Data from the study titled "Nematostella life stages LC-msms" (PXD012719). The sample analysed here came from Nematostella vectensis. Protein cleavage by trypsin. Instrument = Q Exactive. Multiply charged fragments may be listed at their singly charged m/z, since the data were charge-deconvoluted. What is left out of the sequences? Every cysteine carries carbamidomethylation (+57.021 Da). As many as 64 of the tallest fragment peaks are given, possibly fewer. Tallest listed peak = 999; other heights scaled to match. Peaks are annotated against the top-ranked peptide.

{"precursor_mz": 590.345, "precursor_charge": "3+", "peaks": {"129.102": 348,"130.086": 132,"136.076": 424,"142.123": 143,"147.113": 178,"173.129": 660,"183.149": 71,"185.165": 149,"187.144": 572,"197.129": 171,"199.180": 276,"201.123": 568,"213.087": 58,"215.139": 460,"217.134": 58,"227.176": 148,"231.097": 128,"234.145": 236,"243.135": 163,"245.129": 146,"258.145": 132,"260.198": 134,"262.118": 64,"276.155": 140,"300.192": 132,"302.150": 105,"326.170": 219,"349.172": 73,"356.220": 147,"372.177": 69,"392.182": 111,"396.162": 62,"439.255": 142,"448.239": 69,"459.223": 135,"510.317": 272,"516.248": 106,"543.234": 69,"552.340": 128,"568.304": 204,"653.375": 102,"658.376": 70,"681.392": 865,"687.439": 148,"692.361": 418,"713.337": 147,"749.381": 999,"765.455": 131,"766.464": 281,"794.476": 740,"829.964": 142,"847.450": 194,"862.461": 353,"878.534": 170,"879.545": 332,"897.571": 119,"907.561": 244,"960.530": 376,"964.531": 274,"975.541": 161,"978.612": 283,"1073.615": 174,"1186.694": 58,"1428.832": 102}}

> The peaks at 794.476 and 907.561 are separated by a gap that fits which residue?
The peaks are 113.085 apart, matching leucine or isoleucine (L/I) with residue mass 113.084.

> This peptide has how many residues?
16 residues.

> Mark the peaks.
- 147.113: y1 +K
- 234.145: y2 +S
- 349.172: y3 +D
- 448.239: y4 +V
- 692.361: y6 +PF
- 749.381: y7 +G
- 862.461: y8 +L
- 975.541: y9 +L
- 568.304: b5
- 681.392: b6 +L
- 794.476: b7 +I
- 907.561: b8 +L
- 129.102: y1-H2O
- 130.086: y1-NH3
- 302.150: int. GPF
- 326.170: int. PDL
- 439.255: int. PDLL
- 459.223: int. PFVD
- 552.340: int. PDLLI

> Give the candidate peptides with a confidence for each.
1. NKPDLLILLGPFVDSK (confidence 0.99)